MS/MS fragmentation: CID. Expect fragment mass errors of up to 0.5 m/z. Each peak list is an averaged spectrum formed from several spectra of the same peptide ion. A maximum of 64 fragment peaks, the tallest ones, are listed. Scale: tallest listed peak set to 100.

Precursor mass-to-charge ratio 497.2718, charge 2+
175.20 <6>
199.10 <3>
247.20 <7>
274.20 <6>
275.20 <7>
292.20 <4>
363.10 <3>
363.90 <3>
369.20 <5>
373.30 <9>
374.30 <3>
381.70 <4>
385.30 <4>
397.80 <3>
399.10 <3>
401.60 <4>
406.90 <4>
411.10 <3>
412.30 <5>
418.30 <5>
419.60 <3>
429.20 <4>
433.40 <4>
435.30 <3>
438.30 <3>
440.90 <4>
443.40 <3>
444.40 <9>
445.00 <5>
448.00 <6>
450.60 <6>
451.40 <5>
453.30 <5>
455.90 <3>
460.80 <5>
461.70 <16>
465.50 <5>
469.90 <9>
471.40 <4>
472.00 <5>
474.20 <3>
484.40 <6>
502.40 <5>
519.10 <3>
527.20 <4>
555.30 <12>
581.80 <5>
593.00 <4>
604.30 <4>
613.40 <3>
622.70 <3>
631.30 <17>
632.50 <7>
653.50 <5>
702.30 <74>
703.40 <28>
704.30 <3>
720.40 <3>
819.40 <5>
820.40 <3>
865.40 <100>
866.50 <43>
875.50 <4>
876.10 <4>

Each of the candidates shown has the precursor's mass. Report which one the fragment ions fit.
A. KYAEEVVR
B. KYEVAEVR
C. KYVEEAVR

Answer: A
Matching the b and y ions to the spectrum gives 12 for A, 9 for B and 9 for C.

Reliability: 0.99
Annotated peaks: 175.20 = y1; 275.20 = b2-NH3; 292.20 = b2; 363.10 = b3; 373.30 = y3; 374.30 = y3+i; 474.20 = b4-H2O; 604.30 = b5-NH3; 613.40 = y5-H2O; 631.30 = y5; 702.30 = y6; 703.40 = y6+i; 720.40 = b6; 819.40 = b7; 820.40 = b7+i; 865.40 = y7; 866.50 = y7+i